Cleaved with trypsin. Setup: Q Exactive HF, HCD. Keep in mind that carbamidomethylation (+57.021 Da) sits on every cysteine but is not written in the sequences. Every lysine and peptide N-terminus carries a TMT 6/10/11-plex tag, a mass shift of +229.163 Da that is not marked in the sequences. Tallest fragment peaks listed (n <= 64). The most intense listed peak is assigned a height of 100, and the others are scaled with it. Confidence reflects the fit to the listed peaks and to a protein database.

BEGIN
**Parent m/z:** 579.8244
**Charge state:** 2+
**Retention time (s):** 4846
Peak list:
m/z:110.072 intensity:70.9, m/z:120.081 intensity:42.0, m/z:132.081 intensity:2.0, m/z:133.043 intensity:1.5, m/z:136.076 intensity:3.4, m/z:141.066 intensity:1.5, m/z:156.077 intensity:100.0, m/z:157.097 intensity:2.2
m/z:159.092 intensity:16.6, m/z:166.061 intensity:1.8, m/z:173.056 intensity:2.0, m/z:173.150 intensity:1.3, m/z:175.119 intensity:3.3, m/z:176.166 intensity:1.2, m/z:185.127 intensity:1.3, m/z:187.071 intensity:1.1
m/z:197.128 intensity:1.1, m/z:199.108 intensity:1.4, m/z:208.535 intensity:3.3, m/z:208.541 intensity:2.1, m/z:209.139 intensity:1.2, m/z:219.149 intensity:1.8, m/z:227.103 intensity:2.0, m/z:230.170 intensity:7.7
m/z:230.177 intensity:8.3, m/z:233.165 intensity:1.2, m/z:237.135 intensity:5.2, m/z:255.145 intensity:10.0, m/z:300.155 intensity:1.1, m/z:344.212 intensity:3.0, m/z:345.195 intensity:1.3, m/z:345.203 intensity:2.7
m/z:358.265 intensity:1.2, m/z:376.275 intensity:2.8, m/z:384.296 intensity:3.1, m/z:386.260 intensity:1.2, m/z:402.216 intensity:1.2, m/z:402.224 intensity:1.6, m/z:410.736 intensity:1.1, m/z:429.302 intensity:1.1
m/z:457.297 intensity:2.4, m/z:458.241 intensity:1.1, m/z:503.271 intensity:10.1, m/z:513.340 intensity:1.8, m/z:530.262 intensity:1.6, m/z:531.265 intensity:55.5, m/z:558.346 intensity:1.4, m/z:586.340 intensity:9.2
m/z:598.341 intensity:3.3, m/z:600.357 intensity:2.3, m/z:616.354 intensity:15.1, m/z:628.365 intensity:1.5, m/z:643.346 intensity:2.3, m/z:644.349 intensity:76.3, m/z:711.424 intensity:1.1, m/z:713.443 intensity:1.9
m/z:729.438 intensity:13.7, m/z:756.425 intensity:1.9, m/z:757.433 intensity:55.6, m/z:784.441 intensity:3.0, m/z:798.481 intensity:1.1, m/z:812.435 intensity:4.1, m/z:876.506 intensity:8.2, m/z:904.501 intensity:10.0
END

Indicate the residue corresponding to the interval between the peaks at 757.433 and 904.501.
With a residue mass of 147.068, phenylalanine (F) matches the gap of 147.068.

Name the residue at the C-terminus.
It is histidine (H).

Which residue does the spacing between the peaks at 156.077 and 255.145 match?
A difference of 99.068 is observed; it matches valine (V), residue mass 99.068.

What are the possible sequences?
DGELLFVH, 95%

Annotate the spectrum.
110.072 (immonium H), 120.081 (immonium F), 156.077 (y_1), 187.071 (GE internal), 230.170 (intact tag), 237.135 (y_2-H2O), 255.145 (y_2), 300.155 (GEL internal), 345.195 (b_1), 402.216 (b_2), 503.271 (a_3), 531.265 (b_3), 616.354 (a_4), 644.349 (b_4), 729.438 (a_5), 757.433 (b_5), 876.506 (a_6), 904.501 (b_6)

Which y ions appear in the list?
y1 and y2.

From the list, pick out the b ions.
b1, b2, b3, b4, b5 and b6.